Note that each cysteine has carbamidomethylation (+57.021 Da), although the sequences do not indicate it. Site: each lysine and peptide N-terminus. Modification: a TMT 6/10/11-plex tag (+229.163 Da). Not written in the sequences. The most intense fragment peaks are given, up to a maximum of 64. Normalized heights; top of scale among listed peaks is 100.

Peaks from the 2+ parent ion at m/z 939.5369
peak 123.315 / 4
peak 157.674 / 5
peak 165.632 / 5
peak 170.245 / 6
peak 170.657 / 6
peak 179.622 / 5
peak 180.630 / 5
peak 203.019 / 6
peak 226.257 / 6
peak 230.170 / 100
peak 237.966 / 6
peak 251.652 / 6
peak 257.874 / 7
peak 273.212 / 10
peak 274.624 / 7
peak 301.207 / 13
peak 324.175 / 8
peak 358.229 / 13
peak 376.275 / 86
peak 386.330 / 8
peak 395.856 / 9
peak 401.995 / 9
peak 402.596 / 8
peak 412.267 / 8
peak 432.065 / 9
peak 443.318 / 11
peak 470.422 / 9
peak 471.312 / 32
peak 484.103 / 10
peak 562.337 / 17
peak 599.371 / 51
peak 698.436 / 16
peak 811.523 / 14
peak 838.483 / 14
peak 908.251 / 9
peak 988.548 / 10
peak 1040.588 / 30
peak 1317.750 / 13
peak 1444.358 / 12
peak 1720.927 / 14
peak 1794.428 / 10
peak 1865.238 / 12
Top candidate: AGLQVLNDYLADK
Assignment confidence: confident, 99%
Molecular formula: C79[13C]8H142N18[15N]2O25; Mass error: -3.8 ppm; Explained intensity: 64%; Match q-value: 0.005; Cleavage: one end was not made by the enzyme; Order not shown by the fragments: N7-D8, Y9-L10, A11-D12
Fragment matches:
peak 123.315 / 4 "?"
peak 157.674 / 5 "?"
peak 165.632 / 5 "?"
peak 170.245 / 6 "?"
peak 170.657 / 6 "?"
peak 179.622 / 5 "?"
peak 180.630 / 5 "?"
peak 203.019 / 6 "?"
peak 226.257 / 6 "?"
peak 230.170 / 100 "whole tag"
peak 237.966 / 6 "?"
peak 251.652 / 6 "?"
peak 257.874 / 7 "?"
peak 273.212 / 10 "a1"
peak 274.624 / 7 "?"
peak 301.207 / 13 "b1"
peak 324.175 / 8 "?"
peak 358.229 / 13 "b2"
peak 376.275 / 86 "y1"
peak 386.330 / 8 "?"
peak 395.856 / 9 "?"
peak 401.995 / 9 "?"
peak 402.596 / 8 "?"
peak 412.267 / 8 "?"
peak 432.065 / 9 "?"
peak 443.318 / 11 "a3"
peak 470.422 / 9 "?"
peak 471.312 / 32 "b3"
peak 484.103 / 10 "?"
peak 562.337 / 17 "y3"
peak 599.371 / 51 "b4"
peak 698.436 / 16 "b5"
peak 811.523 / 14 "b6"
peak 838.483 / 14 "y5"
peak 908.251 / 9 "?"
peak 988.548 / 10 "?"
peak 1040.588 / 30 "b8"
peak 1317.750 / 13 "?"
peak 1444.358 / 12 "?"
peak 1720.927 / 14 "?"
peak 1794.428 / 10 "?"
peak 1865.238 / 12 "?"

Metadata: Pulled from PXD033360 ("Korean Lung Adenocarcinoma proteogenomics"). The sample comes from Homo sapiens. Recorded for this sample: material: lung tissue; clinical group: never-smoker lung adenocarcinoma without EGFR or ALK alteration; extract: tryptic peptides, high-pH reversed-phase fraction, global proteome; fraction: 12. Protease for the digest: trypsin. Setup: Q Exactive, HCD.